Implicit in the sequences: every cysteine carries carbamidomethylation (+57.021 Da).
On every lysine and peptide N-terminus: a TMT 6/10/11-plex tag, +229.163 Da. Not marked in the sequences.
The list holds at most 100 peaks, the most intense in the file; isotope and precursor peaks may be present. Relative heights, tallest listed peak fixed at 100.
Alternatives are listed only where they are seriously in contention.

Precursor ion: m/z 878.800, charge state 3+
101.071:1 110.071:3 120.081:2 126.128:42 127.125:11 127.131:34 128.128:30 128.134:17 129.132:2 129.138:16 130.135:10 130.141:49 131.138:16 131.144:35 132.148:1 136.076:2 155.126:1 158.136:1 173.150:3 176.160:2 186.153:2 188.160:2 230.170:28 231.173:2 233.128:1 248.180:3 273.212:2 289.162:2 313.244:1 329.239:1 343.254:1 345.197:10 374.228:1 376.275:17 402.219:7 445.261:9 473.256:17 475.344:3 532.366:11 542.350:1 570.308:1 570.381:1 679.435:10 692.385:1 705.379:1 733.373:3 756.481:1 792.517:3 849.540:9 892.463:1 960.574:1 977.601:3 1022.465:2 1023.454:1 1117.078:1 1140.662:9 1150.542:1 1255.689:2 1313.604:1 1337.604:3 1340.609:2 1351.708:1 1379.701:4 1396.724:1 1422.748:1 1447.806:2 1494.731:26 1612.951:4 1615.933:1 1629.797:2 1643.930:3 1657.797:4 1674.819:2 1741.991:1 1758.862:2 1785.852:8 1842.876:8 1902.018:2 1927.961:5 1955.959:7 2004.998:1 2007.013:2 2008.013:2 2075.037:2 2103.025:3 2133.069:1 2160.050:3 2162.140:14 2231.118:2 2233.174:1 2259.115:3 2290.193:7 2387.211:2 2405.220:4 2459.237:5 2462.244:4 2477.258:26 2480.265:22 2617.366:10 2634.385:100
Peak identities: 2634.385 is precursor, 130.141 is tag reporter, 126.128 is tag reporter, 131.144 is tag reporter, 127.131 is tag reporter, 128.128 is tag reporter, 230.170 is whole tag, 1494.731 is b9, 128.134 is tag reporter, 473.256 is b3, 376.275 is y1, 131.138 is tag reporter, 129.138 is tag reporter, 2162.140 is y14, 127.125 is tag reporter, 532.366 is y3, 345.197 is b1, 679.435 is y4, 130.135 is tag reporter, 1140.662 is y8, 445.261 is a3, 849.540 is y6, 1842.876 is b12, 1785.852 is b11, 402.219 is b2, 2290.193 is y16, 1955.959 is b13, 1927.961 is a13, 1657.797 is b10, 1379.701 is b8, 1612.951 is y10, 2103.025 is b14, 977.601 is y7, 475.344 is y2, 2259.115 is b16, 2160.050 is b15, 733.373 is b5, 792.517 is y5, 129.132 is tag reporter, 1255.689 is y9, 1902.018 is y12, 2075.037 is a14, 136.076 is imm Y, 120.081 is imm F, 231.173 is whole tag isotope, 1629.797 is a10, 2231.118 is a16, 705.379 is a5, 570.308 is b4, 1351.708 is a8, 1741.991 is y11, 2233.174 is y15, 960.574 is y7-NH3, 101.071 is imm Q, 132.148 is tag reporter isotope
Rank 1: DGAPYCEKDYQGLFGVK (0.99)
Modifications: only the fixed ones; Formula: C111[13C]12H187N24[15N]3O34S; Bonds covered: 16 of 16; From protein: Actin-binding LIM protein 1 (ABLIM1, O14639); Protein positions: 268-284; Measured neutral mass: 2633.378 Da; Residues the ladder does not order: none

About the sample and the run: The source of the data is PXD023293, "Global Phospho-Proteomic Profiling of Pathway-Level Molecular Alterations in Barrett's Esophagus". The specimen is from Homo sapiens. Experimental condition: material: esophageal biopsy; multiplexed: Barrett's esophagus, paired adjacent normal and non-Barrett's control biopsies. Digestion of the proteins employed trypsin. The instrument used was Q Exactive HF-X. Fragments with a clear isotope pattern were recalculated as singly charged ions.